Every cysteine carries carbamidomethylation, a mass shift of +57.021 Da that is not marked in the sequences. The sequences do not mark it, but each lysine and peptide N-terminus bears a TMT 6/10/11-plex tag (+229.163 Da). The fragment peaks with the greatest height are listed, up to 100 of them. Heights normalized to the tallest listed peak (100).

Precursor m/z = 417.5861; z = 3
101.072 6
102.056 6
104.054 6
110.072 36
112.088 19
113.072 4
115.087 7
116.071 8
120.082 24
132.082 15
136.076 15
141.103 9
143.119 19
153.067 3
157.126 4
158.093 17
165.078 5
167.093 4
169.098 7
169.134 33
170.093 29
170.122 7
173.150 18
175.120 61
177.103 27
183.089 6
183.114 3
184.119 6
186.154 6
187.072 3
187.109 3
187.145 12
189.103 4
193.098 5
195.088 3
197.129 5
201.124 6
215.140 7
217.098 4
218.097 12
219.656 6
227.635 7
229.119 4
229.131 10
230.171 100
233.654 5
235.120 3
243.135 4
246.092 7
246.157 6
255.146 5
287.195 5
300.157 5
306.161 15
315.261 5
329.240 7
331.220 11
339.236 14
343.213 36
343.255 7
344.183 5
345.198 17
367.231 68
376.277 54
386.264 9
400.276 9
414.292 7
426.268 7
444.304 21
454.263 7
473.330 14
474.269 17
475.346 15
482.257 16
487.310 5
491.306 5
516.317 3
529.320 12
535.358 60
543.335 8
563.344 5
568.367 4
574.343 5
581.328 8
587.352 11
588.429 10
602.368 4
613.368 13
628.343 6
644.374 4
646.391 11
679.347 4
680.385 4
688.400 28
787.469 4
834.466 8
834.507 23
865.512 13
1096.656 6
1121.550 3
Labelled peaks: 175.120: y1 +R, 246.157: y2 +A, 474.269: y4 +EV, 587.352: y5 +I, 688.400: y6 +T, 787.469: y7 +V, 367.231: b1 +H, 184.119: b1++, 158.093: y1-NH3, 229.131: y2-NH3, 646.391: b4-H2O, 339.236: a1, 535.358: a3, 300.157: int. EVA, 344.183: int. TIE, 102.056: Imm-E, 110.072: Imm-H, 112.088: Imm-R-NH3, 230.171: intact tag
Putative peptide: HPVTIEVAR
Confidence: 99%
Other possibilities: none
Formula: C53[13C]4H96N15[15N]O15
Calculated monoisotopic mass: 1249.7346 Da
Protein match: DEAD-box ATP-dependent RNA helicase RhpA (rhlE2, Q0K875)
Protein positions: 243-251

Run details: In terms of species, the sample is from Cupriavidus necator H16. Conditions of this sample: strain: H16; material: cells. For digestion, trypsin was used. Acquisition was done on Q Exactive. Charge deconvolution was applied to those fragments whose charge was readable.